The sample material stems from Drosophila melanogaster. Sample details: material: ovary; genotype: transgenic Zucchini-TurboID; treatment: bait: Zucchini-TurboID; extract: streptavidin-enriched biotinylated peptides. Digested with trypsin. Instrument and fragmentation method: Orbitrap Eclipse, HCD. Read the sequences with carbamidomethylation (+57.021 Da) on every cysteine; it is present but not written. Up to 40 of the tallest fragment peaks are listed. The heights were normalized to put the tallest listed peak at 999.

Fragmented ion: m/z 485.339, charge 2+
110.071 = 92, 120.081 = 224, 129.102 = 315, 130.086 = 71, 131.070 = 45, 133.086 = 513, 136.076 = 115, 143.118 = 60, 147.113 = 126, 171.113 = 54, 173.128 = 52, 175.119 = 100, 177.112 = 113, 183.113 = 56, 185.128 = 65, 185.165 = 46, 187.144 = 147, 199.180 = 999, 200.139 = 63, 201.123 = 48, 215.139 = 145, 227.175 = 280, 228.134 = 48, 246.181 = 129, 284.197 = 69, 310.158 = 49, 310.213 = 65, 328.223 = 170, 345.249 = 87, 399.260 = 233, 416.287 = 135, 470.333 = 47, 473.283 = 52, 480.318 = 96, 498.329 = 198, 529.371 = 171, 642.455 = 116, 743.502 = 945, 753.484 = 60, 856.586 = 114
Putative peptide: IITLLAVVK
Conf.: almost certain
Chemical formula: C47H88N10O11 | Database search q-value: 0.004 | Organism: Drosophila melanogaster | Cleavage: one end was not made by the enzyme | Stretches of unproven order: none
Fragment assignments:
110.071 = 92 "none", 120.081 = 224 "none", 129.102 = 315 "y1-H2O+", 130.086 = 71 "y1-NH3+", 131.070 = 45 "none", 133.086 = 513 "none", 136.076 = 115 "none", 143.118 = 60 "internal AV-CO", 147.113 = 126 "y1+", 171.113 = 54 "internal AV", 173.128 = 52 "none", 175.119 = 100 "none", 177.112 = 113 "none", 183.113 = 56 "none", 185.128 = 65 "internal LA", 185.165 = 46 "none", 187.144 = 147 "internal IT-CO", 199.180 = 999 "a2+", 200.139 = 63 "none", 201.123 = 48 "none", 215.139 = 145 "internal IT", 227.175 = 280 "b2+", 228.134 = 48 "none", 246.181 = 129 "y2+", 284.197 = 69 "internal LAV", 310.158 = 49 "none", 310.213 = 65 "b3-H2O+", 328.223 = 170 "b3+", 345.249 = 87 "y3+", 399.260 = 233 "y4-NH3+", 416.287 = 135 "y4+", 470.333 = 47 "none", 473.283 = 52 "none", 480.318 = 96 "none", 498.329 = 198 "none", 529.371 = 171 "y5+", 642.455 = 116 "y6+", 743.502 = 945 "y7+", 753.484 = 60 "none", 856.586 = 114 "y8+"